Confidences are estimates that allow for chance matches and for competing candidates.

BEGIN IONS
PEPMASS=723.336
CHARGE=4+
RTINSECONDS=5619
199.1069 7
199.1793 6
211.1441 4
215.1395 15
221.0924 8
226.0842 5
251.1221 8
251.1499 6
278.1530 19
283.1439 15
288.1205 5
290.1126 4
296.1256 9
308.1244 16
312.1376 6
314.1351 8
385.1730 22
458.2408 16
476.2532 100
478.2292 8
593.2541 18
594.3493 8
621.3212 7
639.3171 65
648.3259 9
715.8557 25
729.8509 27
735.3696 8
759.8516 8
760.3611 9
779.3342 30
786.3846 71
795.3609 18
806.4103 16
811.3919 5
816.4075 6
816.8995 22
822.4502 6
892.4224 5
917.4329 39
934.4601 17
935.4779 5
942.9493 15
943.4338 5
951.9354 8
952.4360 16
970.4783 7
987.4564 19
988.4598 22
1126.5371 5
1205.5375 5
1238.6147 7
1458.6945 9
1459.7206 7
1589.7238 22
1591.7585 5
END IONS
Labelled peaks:
y4: 476.25
y6: 786.38
y5: 639.32
y7: 917.43
b13++: 729.85
b9: 988.46
b14: 1589.72
internal PSEA: 385.17
b18++: 987.46
y2: 278.15
b17++ isotope: 952.44
b3: 308.12
y4-H2O: 458.24
internal LT: 215.14
internal PSE-H2O: 296.13
b13: 1458.69
b12++: 648.33
internal PSE: 314.14
b17++: 951.94
b2: 221.09
internal PT: 199.11
b11: 1238.61
internal LH: 251.15
internal SEA: 288.12
b3-H2O: 290.11
Candidates, best first:
1. YGSLTESLHHIGYMPSEAMFYPTMK (very high)
Modifications: none | Bond coverage: 13 of 24 | Protein match: ABC transporter ATP-binding protein (IGS65_002910, A0AAX1K4M4) | Residues: 73-97 | Organism: Streptococcus mutans | Precursor neutral mass: 2889.315 Da | Stretches of unproven order: Y1-G2, L4-H9, H10-I11, P15-E17, P22-T23, M24-K25

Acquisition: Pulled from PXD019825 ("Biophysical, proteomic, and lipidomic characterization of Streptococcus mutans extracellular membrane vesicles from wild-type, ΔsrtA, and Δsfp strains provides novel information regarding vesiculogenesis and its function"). Sampled organism(s): Streptococcus mutans serotype C. Sample conditions: material: cytoplasmic membrane; medium: Terleckyj defined medium; genotype: srtA deletion. enzyme=trypsin. Data were collected on Q Exactive HF.